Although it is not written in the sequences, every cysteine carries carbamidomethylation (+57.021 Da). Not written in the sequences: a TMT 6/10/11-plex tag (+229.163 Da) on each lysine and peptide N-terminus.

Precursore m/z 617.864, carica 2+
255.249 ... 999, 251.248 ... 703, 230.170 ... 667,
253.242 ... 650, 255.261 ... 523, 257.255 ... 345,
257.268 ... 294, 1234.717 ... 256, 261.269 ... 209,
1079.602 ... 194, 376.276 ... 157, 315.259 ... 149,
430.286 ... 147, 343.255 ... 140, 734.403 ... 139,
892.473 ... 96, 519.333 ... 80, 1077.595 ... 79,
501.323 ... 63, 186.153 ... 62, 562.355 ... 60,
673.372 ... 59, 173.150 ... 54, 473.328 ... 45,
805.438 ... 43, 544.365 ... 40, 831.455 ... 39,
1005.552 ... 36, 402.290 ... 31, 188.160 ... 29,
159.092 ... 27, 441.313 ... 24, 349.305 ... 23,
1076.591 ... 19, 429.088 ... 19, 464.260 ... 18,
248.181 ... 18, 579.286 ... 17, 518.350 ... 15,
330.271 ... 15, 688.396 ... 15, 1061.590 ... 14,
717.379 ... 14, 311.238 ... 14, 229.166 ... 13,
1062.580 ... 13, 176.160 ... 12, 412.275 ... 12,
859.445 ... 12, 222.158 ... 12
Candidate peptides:
#1 LSAN(deam)GWK (confidence 80%)
#2 another sequence or form (confidence 20%)
Precursor neutral mass: 1233.713 Da
Fragment annotation:
  159.092 imm W
  230.170 tag ion
  315.259 a1
  343.255 b1
  376.276 y1
  402.290 a2
  412.275 b2-18
  430.286 b2
  473.328 a3
  501.323 b3
  562.355 y2
  673.372 b5
  717.379 y4-17
  734.403 y4
  805.438 y5
  831.455 a6
  859.445 b6
  892.473 y6
  1234.717 precursor

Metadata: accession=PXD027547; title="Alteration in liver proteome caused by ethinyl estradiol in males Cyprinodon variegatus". The origin of the sample is Cyprinodon variegatus. Experimental condition: run type: fraction series; material: liver; sex: male; TMT mix: 5 ethinyl estradiol 100 ng/L pools and 5 solvent control (DMSO) pools; time: 7 days exposure. The proteins underwent trypsin digestion. The experiment used LTQ Orbitrap Elite as its mass spectrometer.